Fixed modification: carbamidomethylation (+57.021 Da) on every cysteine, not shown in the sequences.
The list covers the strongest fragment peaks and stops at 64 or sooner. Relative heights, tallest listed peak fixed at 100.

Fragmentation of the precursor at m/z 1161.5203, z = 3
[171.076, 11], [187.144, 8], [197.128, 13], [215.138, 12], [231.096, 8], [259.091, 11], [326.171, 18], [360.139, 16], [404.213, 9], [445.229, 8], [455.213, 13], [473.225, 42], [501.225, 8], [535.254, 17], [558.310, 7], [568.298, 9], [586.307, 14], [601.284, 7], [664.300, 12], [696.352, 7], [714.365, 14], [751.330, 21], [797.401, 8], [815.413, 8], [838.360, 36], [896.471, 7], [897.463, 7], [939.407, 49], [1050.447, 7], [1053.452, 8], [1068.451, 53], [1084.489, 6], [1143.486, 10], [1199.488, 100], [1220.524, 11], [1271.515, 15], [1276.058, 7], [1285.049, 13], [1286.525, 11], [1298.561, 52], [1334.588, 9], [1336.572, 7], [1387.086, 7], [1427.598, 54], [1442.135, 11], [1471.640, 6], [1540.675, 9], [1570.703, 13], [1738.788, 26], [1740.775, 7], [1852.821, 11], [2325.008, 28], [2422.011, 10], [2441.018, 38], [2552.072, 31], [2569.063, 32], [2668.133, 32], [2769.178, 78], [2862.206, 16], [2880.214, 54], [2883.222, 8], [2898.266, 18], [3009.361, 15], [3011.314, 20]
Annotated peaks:
404.213  y(3)
535.254  y(4)
664.300  y(5)
751.330  y(6)
838.360  y(7)
939.407  y(8)
1068.451  y(9)
1199.488  y(10)
1298.561  y(11)
1427.598  y(12)
1540.675  y(13)
1738.788  y(15)
1852.821  y(16)
2325.008  y(20)
1220.524  y(21)^2+
2569.063  y(22)
1285.049  y(22)^2+
2668.133  y(23)
2769.178  y(24)
215.138  b(2)
473.225  b(4)
586.307  b(5)
714.365  b(6)
815.413  b(7)
1050.447  y(9)-H2O
2422.011  y(21)-H2O
2880.214  y(25)-NH3
197.128  b(2)-H2O
326.171  b(3)-H2O
455.213  b(4)-H2O
568.298  b(5)-H2O
696.352  b(6)-H2O
797.401  b(7)-H2O
896.471  b(8)-H2O
897.463  b(8)-NH3
1084.489  b(19)-NH3^2+
187.144  a(2)
445.229  a(4)
558.310  a(5)
231.096  internal TE
259.091  internal EE
360.139  internal TEE
Sequence: LTEELQTVEN(deam)GYHDNPTLEVMETSSEMQEK
Probability correct: 65%
Close rivals: LTEELQTVENGYHDN(deam)PTLEVMETSSEMQEK (prob. 20%); other (prob. 15%)
Species: Homo sapiens; Neutral mass: 3481.539 Da

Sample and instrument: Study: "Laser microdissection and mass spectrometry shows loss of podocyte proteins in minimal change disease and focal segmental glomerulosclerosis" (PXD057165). Species sampled: Homo sapiens. Sample conditions: material: kidney glomeruli (laser-microdissected, FFPE biopsy); clinical group: membranous nephropathy. Proteolytic enzyme: trypsin. Acquisition instrument: Q Exactive.